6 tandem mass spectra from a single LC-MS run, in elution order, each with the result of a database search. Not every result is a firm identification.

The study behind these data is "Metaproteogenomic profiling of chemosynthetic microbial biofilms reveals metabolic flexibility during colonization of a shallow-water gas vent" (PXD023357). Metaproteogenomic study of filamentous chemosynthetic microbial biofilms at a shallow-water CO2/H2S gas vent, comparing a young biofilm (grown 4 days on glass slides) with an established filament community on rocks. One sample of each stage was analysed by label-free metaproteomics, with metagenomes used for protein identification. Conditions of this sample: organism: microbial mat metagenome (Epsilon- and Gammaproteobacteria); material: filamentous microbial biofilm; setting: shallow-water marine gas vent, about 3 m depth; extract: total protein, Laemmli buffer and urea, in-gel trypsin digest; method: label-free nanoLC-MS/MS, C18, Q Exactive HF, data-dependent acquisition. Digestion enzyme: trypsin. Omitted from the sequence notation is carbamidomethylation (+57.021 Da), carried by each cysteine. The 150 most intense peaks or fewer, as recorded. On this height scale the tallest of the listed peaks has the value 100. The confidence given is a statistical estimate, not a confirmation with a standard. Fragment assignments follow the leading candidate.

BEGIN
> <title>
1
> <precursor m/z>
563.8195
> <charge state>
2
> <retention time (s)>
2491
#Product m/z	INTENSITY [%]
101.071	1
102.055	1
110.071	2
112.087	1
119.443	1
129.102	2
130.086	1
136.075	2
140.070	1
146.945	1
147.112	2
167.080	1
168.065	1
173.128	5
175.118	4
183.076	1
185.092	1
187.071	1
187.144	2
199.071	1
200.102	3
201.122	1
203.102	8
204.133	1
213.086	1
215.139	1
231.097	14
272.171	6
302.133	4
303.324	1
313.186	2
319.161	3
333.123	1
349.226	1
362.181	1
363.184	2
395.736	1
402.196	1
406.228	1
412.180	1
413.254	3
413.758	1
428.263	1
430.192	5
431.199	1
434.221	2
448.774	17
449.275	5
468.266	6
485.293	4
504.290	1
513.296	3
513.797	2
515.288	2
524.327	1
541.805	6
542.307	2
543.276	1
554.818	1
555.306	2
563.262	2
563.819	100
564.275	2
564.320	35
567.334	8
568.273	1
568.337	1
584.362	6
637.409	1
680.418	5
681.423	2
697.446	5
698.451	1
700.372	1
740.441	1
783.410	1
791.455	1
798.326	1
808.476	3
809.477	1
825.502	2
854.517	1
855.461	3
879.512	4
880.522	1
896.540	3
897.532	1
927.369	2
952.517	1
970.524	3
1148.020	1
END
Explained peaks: 175.118: y1, 272.171: y2, 485.293: y4, 584.362: y5, 697.446: y6, 349.226: y6++, 825.502: y7, 413.254: y7++, 896.540: y8, 448.774: y8++, 231.097: b2, 302.133: b3, 430.192: b4, 543.276: b5, 855.461: b8, 952.517: b9, 468.266: y4-NH3, 567.334: y5-NH3, 680.418: y6-NH3, 808.476: y7-NH3, 879.512: y8-NH3, 213.086: b2-H2O, 412.180: b4-H2O, 203.102: a2, 402.196: a4, 554.818: precursor-H2O++, 555.306: precursor-NH3++, 563.819: precursor++, 200.102: int AQ, 313.186: int AQI, 101.071: imm Q, 112.087: imm R-NH3, 413.758: y7++ isotope, 431.199: b4 isotope, 449.275: y8++ isotope, 564.320: precursor++ isotope, 568.337: y5-NH3 isotope, 681.423: y6-NH3 isotope, 698.451: y6 isotope, 809.477: y7-NH3 isotope, 880.522: y8-NH3 isotope
Shortlist: {"SE[Methyl]AQIVGRPR": "70%"}

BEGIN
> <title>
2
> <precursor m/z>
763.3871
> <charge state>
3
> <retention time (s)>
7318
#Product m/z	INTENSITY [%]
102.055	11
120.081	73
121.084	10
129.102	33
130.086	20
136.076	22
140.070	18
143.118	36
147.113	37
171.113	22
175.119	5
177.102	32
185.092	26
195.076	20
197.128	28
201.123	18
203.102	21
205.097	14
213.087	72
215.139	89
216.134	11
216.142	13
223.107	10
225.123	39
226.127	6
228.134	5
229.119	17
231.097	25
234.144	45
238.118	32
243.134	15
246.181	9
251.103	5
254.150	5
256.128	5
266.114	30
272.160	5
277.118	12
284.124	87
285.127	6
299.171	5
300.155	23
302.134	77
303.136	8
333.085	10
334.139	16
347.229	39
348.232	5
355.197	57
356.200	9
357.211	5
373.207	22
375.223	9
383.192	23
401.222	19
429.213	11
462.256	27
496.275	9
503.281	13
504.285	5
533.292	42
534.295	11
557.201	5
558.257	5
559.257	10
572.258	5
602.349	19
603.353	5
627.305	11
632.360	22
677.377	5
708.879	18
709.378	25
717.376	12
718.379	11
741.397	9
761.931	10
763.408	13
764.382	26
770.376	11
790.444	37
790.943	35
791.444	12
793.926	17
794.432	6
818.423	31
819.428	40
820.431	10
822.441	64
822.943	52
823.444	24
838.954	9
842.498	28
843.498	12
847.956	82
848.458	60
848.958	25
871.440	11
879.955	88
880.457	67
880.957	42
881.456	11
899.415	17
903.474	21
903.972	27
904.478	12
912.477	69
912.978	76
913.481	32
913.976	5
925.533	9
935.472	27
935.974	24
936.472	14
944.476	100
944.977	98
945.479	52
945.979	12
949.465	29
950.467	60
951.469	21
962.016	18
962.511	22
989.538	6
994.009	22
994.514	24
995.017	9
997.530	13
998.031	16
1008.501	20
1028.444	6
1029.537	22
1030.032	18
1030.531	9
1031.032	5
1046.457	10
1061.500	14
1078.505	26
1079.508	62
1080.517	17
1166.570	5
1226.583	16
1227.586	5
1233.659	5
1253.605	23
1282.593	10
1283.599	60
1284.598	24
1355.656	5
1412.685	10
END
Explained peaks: 147.113: y1, 234.144: y2, 347.229: y3, 462.256: y4, 533.292: y5, 632.360: y6, 842.498: y8, 989.538: y9, 708.879: y13++, 793.926: y15++, 822.441: y16++, 879.955: y17++, 944.476: y18++, 994.009: y19++, 1029.537: y20++, 231.097: b2, 302.134: b3, 129.102: y1-H2O, 130.086: y1-NH3, 216.134: y2-H2O, 925.533: y9-CH4SO, 761.931: y15-CH4SO++, 790.444: y16-CH4SO++, 847.956: y17-CH4SO++, 871.440: y17-NH3++, 912.477: y18-CH4SO++, 935.472: y18-H2O++, 962.016: y19-CH4SO++, 997.530: y20-CH4SO++, 213.087: b2-H2O, 284.124: b3-H2O, 383.192: b4-H2O, 1166.570: b12-H2O, 1282.593: b13-NH3, 102.055: a1, 203.102: a2, 228.134: int GGI, 254.150: int TAV-H2O, 272.160: int TAV, 300.155: int AVE, 496.275: int PLVAD, 285.127: b3-H2O isotope, 303.136: b3 isotope, 348.232: y3 isotope, 534.295: y5 isotope, 709.378: y13++ isotope, 790.943: y16-CH4SO++ isotope, 791.444: y16-CH4SO++ 2nd isotope, 794.432: y15++ isotope, 822.943: y16++ isotope, 823.444: y16++ 2nd isotope, 843.498: y8 isotope, 848.458: y17-CH4SO++ isotope, 848.958: y17-CH4SO++ 2nd isotope, 880.457: y17++ isotope, 880.957: y17++ 2nd isotope, 881.456: y17++ 3rd isotope, 912.978: y18-CH4SO++ isotope, 913.481: y18-CH4SO++ 2nd isotope, 913.976: y18-CH4SO++ 3rd isotope, 935.974: y18-H2O++ isotope, 936.472: y18-H2O++ 2nd isotope, 944.977: y18++ isotope, 945.479: y18++ 2nd isotope, 945.979: y18++ 3rd isotope, 962.511: y19-CH4SO++ isotope, 994.514: y19++ isotope, 995.017: y19++ 2nd isotope, 998.031: y20-CH4SO++ isotope, 1030.032: y20++ isotope, 1030.531: y20++ 2nd isotope, 1031.032: y20++ 3rd isotope
Shortlist: {"ETAVEN[Deamidated]GGIGRVDM[Oxidation]PLVADLSK": "99%"}

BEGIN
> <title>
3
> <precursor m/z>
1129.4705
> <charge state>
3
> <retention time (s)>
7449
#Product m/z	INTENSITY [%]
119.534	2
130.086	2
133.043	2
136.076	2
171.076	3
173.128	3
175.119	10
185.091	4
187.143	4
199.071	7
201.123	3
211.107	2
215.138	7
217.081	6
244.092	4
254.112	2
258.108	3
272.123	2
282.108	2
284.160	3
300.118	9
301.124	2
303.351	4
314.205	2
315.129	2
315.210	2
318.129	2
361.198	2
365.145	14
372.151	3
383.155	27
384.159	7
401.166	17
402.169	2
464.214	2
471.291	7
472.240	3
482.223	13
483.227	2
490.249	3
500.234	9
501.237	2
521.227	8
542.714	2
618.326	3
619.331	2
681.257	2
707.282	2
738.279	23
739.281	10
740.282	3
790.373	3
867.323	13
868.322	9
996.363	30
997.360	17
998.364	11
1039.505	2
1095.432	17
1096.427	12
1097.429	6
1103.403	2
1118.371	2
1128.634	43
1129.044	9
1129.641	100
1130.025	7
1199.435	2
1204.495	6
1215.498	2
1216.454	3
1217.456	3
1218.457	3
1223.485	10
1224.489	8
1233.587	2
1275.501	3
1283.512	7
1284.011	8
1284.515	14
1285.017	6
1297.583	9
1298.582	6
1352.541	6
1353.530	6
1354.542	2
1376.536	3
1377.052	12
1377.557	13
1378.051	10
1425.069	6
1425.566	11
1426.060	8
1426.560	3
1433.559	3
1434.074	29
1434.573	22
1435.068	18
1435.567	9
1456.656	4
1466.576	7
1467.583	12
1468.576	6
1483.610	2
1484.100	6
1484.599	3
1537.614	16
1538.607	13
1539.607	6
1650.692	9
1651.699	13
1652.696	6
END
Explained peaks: 175.119: y1, 361.198: y2, 521.227: y3, 681.257: y4, 738.279: y5, 867.323: y6, 996.363: y7, 1095.432: y8, 1223.485: y9, 1352.541: y10, 1466.576: y11, 1537.614: y12, 1650.692: y13, 1283.512: y20++, 1433.559: y22++, 217.081: b2, 318.129: b3, 1425.069: y22-NH3++, 199.071: b2-H2O, 300.118: b3-H2O, 401.166: b4-H2O, 500.234: b5-H2O, 173.128: int TV-CO, 201.123: int TV, 244.092: int NE, 258.108: int EQ, 314.205: int TVL, 315.129: int ANE, 372.151: int NEQ, 133.043: imm C(cam), 301.124: b3-H2O isotope, 402.169: b4-H2O isotope, 501.237: b5-H2O isotope, 739.281: y5 isotope, 740.282: y5 2nd isotope, 868.322: y6 isotope, 997.360: y7 isotope, 998.364: y7 2nd isotope, 1096.427: y8 isotope, 1097.429: y8 2nd isotope, 1224.489: y9 isotope, 1284.011: y20++ isotope, 1284.515: y20++ 2nd isotope, 1285.017: y20++ 3rd isotope, 1425.566: y22-NH3++ isotope, 1426.060: y22-NH3++ 2nd isotope, 1426.560: y22-NH3++ 3rd isotope, 1467.583: y11 isotope, 1468.576: y11 2nd isotope, 1538.607: y12 isotope, 1539.607: y12 2nd isotope, 1651.699: y13 isotope, 1652.696: y13 2nd isotope
Shortlist: {"ESTTVNWCEECHTVLANEQVEEGCCWR with an M+3 precursor": "95%"}

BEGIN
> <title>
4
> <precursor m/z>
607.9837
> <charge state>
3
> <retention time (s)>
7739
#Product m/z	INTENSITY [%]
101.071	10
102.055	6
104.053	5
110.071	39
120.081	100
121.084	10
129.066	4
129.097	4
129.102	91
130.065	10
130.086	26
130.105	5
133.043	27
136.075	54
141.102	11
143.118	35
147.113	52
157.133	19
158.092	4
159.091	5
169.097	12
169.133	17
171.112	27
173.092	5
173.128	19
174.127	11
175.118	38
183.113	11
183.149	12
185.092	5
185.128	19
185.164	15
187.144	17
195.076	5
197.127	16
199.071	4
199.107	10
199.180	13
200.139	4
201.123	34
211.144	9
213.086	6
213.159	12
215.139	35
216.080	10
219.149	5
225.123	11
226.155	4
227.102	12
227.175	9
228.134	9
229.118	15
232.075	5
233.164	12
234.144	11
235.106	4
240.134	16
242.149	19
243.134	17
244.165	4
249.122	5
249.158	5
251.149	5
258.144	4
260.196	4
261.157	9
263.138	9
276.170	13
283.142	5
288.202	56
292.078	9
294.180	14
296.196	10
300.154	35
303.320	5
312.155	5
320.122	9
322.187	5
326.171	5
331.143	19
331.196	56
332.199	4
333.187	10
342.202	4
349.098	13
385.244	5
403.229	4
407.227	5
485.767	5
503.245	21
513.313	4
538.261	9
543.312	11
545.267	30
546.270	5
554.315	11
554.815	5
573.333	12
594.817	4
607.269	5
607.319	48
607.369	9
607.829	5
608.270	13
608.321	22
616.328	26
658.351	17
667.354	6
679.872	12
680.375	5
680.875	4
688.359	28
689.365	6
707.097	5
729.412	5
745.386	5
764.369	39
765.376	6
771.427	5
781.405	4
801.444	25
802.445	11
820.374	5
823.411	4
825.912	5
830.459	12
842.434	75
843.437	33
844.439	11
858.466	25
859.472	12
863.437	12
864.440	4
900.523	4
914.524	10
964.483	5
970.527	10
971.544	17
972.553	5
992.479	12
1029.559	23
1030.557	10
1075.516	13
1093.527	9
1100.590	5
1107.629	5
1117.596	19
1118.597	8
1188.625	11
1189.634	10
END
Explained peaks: 175.118: y1, 288.202: y2, 403.229: y3, 745.386: y6, 842.434: y7, 970.527: y8, 485.767: y8++, 1117.596: y9, 1188.625: y10, 594.817: y10++, 679.872: y12++, 171.112: b2, 331.143: b3, 823.411: b15++, 158.092: y1-NH3, 143.118: a2, 242.149: int GLA, 349.098: int CMG, 104.053: imm M, 120.081: imm F, 133.043: imm C(cam), 121.084: imm F isotope, 680.375: y12++ isotope, 680.875: y12++ 2nd isotope, 843.437: y7 isotope, 844.439: y7 2nd isotope, 1118.597: y9 isotope, 1189.634: y10 isotope
Shortlist: {"VACMGLAFKPNIDDLR with an M+2 precursor": "90%"}

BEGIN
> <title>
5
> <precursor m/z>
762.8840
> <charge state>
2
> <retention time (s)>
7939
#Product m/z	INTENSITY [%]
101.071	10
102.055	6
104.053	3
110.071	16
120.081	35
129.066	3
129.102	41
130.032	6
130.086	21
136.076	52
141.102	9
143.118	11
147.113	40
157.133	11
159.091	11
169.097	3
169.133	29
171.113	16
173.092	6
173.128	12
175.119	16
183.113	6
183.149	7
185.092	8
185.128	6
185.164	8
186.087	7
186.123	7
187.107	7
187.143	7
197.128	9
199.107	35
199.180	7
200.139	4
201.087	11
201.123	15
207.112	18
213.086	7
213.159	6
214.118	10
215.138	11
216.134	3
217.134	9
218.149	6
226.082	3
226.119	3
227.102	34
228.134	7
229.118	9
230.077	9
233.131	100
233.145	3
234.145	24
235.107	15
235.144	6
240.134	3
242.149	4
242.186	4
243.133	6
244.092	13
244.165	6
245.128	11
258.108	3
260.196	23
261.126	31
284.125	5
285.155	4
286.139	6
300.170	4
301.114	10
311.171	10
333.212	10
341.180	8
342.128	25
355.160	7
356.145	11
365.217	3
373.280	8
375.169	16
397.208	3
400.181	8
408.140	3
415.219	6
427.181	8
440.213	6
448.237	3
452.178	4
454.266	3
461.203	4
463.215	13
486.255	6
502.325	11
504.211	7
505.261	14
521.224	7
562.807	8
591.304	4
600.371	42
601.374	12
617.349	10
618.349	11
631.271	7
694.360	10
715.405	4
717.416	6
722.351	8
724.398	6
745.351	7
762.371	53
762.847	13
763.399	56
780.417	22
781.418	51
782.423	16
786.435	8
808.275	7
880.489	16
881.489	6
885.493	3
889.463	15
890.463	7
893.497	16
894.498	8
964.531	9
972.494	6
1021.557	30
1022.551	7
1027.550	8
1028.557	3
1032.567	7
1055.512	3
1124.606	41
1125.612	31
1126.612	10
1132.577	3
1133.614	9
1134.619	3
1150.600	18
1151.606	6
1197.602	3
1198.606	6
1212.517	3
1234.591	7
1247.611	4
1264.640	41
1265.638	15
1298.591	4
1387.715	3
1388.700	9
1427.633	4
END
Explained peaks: nothing assigned
Shortlist: unassigned

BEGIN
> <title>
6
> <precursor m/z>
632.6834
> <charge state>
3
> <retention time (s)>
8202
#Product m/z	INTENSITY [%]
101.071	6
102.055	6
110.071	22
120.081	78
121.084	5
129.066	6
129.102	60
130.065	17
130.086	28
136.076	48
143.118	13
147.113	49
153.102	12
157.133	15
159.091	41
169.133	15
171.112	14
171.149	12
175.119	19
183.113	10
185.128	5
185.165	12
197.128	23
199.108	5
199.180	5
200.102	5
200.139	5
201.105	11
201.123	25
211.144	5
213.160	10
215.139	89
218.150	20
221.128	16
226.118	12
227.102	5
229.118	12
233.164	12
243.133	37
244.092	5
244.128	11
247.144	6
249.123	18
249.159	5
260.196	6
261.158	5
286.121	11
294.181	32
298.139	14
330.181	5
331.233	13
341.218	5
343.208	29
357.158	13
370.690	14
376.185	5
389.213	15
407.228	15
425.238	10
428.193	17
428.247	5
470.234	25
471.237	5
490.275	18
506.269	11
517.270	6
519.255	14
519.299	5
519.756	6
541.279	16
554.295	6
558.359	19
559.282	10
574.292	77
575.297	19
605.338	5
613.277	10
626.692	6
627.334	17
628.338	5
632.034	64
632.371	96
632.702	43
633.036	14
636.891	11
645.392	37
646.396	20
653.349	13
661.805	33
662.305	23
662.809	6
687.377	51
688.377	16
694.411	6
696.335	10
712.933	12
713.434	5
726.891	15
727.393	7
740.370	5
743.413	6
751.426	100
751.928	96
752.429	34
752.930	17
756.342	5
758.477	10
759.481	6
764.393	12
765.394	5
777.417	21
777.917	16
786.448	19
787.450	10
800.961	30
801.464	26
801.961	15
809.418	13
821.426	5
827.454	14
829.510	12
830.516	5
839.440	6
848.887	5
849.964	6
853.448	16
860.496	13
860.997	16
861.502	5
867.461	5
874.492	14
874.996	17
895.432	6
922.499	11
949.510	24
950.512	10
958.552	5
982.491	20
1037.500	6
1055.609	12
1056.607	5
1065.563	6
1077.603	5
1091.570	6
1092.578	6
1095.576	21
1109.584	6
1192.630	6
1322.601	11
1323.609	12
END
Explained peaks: 147.113: y1, 218.150: y2, 389.213: y4, 517.270: y5, 574.292: y6, 687.377: y7, 786.448: y8, 949.510: y9, 1077.603: y10, 1192.630: y11, 726.891: y13++, 777.417: y14++, 243.133: b2, 1109.584: b9, 839.440: b15++, 129.102: y1-H2O, 130.086: y1-NH3, 200.139: y2-H2O, 201.123: y2-NH3, 874.492: y16-H2O++, 425.238: b4-H2O, 1091.570: b9-H2O, 102.055: a1, 215.139: a2, 376.185: int FLD, 101.071: imm Q, 120.081: imm F, 136.076: imm Y, 121.084: imm F isotope, 575.297: y6 isotope, 688.377: y7 isotope, 727.393: y13++ isotope, 777.917: y14++ isotope, 787.450: y8 isotope, 874.996: y16-H2O++ isotope, 950.512: y9 isotope, 1092.578: b9-H2O isotope
Shortlist: {"EIVTFLDKYVIGQGNAK with an M+1 precursor": "99%"}